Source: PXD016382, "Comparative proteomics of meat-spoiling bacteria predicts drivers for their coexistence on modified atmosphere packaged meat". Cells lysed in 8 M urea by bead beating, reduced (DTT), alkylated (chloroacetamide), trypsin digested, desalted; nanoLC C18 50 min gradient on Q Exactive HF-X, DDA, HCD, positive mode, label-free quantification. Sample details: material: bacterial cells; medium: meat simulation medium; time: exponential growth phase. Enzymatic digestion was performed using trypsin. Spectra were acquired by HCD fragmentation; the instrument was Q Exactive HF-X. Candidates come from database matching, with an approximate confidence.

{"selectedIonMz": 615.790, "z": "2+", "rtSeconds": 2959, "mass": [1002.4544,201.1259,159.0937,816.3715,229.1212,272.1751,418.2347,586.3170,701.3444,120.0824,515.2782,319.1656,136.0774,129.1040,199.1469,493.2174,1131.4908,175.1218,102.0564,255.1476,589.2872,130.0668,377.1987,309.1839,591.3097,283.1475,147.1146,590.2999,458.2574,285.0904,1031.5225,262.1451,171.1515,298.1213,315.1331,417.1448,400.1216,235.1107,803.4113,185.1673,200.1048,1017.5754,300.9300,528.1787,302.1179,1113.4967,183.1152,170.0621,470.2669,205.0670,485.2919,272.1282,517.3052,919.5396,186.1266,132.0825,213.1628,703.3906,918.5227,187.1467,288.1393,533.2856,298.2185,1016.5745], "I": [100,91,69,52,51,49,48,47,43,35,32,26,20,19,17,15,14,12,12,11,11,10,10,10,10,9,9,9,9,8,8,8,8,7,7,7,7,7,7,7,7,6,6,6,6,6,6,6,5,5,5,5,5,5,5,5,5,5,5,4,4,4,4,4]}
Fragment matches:
- 102.0564: immonium E
- 159.0937: immonium W
- 175.1218: y_1
- 201.1259: a_2
- 229.1212: b_2
- 255.1476: y_2-17
- 272.1751: y_2
- 302.1179: internal-WD
- 417.1448: internal-WDD
- 458.2574: y_3
- 493.2174: y_8-17^2
- 515.2782: y_4
- 586.3170: y_5
- 701.3444: y_6
- 816.3715: y_7
- 1002.4544: y_8
- 1113.4967: y_9-18
- 1131.4908: y_9
Putative peptide: VEWDDAGWPR, probability 0.99
Chemical formula: C56H75N15O17; Calculated mass: 1229.5465 Da; Matched intensity: 59%